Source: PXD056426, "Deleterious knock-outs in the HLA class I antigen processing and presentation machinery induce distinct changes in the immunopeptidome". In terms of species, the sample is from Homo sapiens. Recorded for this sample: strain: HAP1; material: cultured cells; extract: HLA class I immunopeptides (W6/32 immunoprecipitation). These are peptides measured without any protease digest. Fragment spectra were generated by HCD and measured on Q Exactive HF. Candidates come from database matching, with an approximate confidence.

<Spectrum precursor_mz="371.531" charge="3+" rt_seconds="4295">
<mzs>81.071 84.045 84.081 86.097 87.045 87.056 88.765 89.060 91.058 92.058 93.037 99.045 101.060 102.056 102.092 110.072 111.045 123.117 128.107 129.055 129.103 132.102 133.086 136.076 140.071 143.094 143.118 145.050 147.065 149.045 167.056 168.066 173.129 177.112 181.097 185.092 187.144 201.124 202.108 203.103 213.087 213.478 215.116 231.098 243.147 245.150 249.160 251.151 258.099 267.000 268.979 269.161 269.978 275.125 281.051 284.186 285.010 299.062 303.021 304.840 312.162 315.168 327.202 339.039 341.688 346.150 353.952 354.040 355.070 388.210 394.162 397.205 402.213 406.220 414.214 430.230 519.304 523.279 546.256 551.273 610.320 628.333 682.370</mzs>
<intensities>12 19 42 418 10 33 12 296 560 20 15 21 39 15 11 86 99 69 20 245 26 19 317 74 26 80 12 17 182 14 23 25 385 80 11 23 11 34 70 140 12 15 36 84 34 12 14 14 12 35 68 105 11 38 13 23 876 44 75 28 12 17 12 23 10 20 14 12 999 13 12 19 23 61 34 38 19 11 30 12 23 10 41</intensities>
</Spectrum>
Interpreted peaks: [(86.10, "immonium L/I"), (173.13, "a2"), (269.16, "y2"), (110.07, "immonium H"), (136.08, "immonium Y"), (406.22, "y3"), (682.37, "y5"), (201.12, "b2"), (397.21, "y6-H2O++"), (132.10, "y1"), (84.05, "immonium E-H2O"), (519.30, "y4"), (102.06, "immonium E"), (251.15, "y2-H2O"), (388.21, "y3-H2O"), (341.69, "y5++")]
Candidate sequences: {"SLTEYIHHL": 0.99}
Mods: none; Elemental formula: C51H77N13O15; Taxon: Homo sapiens; Order not fixed by the main ion series: S1-L2, T3-E4